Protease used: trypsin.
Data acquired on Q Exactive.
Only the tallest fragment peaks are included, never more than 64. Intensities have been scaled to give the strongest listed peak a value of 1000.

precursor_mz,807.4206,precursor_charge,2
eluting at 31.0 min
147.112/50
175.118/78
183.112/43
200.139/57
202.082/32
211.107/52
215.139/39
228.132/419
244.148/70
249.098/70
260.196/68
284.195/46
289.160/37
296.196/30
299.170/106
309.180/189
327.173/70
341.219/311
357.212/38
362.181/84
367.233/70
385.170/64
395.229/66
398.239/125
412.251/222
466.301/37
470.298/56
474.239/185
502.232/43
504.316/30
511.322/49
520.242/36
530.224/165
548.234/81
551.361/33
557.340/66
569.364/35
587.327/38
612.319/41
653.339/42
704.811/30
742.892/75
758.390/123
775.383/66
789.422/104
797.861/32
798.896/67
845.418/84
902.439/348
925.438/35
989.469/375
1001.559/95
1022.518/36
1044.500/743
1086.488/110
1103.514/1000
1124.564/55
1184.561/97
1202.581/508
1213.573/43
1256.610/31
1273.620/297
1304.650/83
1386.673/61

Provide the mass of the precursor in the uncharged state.
1612.827 Da, the result of (m/z minus 1.00728) times 2.

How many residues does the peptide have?
Its length is 16 residues.

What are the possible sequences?
1) LNLAVNSGSGNIGQNR (high)

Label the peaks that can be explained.
| m/z | ion |
|---|---|
| 175.12 | y1 +R |
| 289.16 | y2 +N |
| 474.24 | y4 +GQ |
| 587.33 | y5 +I |
| 758.39 | y7 +GN |
| 845.42 | y8 +S |
| 902.44 | y9 +G |
| 989.47 | y10 +S |
| 1103.51 | y11 +N |
| 1202.58 | y12 +V |
| 1273.62 | y13 +A |
| 228.13 | b2 +LN |
| 341.22 | b3 +L |
| 412.25 | b4 +A |
| 511.32 | b5 +V |
| 1086.49 | y11-NH3 |
| 1184.56 | y12-H2O |
| 211.11 | b2-NH3 |
| 395.23 | b4-NH3 |
| 200.14 | a2 |
| 798.90 | precursor-NH3²⁺ |
| 202.08 | internal-NS |
| 284.20 | internal-LAV |
| 299.17 | internal-NLA |
| 398.24 | internal-NLAV |

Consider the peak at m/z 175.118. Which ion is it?
At m/z 175.118: y1, corresponding to the last residue (R), charge 1+.

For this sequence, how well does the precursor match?
Calc. m/z 807.4213, error -0.9 ppm.

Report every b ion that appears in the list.
b2, b3, b4 and b5.